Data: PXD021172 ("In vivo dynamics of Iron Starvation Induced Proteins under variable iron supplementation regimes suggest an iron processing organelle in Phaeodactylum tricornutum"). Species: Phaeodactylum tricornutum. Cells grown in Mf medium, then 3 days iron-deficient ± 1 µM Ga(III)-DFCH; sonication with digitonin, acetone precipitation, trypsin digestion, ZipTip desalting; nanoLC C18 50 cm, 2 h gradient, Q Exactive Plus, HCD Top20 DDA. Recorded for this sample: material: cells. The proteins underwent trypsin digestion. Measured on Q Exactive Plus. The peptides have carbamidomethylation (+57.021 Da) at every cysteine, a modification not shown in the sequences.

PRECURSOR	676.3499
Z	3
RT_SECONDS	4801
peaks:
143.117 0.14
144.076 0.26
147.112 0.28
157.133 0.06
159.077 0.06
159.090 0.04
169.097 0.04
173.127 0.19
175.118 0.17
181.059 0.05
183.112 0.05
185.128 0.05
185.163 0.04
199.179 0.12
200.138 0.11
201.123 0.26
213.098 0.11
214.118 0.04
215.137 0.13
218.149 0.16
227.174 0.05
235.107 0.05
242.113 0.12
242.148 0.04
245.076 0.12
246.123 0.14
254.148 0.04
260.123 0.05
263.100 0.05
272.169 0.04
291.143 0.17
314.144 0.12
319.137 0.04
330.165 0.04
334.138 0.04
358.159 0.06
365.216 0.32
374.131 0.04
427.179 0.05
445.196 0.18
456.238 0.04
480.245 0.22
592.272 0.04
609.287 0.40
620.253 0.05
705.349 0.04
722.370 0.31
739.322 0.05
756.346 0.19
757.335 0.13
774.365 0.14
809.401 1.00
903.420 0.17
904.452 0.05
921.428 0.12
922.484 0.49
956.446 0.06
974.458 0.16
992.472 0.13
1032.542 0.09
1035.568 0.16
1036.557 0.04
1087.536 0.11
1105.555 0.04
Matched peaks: y1 +K 147.112; y2 +A 218.149; y3 +F 365.216; y3^2 183.112; y4 +D 480.245; y5 +E 609.287; y6 +L 722.370; y7 +S 809.401; y8 +L 922.484; y9 +L 1035.568; b2 +TG 159.077; b3 +T 260.123; b8 774.365; b9 +F 921.428; b10 +A 992.472; b11 +L 1105.555; y2-H2O 200.138; y2-NH3 201.123; y6-NH3 705.349; b3-H2O 242.113; b5-H2O 456.238; b8-H2O 756.346; b8-NH3 757.335; b9-H2O 903.420; b10-H2O 974.458; b11-H2O 1087.536; internal AL-CO 157.133; internal AL 185.128; internal LL-CO 199.179; internal TL 215.137; internal LL 227.174; internal DF-CO 235.107; internal ED 245.076; internal DF 263.100; internal SLE 330.165; internal GEF 334.138; internal LED 358.159
Candidate: TGTLTNGEFALLSLEDFAK (very high)
Molecular formula: C91H143N21O31
Calculated mass: 2026.0259 Da
Precursor error: +1.0 ppm
Share of listed intensity explained: 72%
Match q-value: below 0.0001
Measured neutral mass: 2026.028 Da
Order not shown by the fragments: T1-G2, L4-E8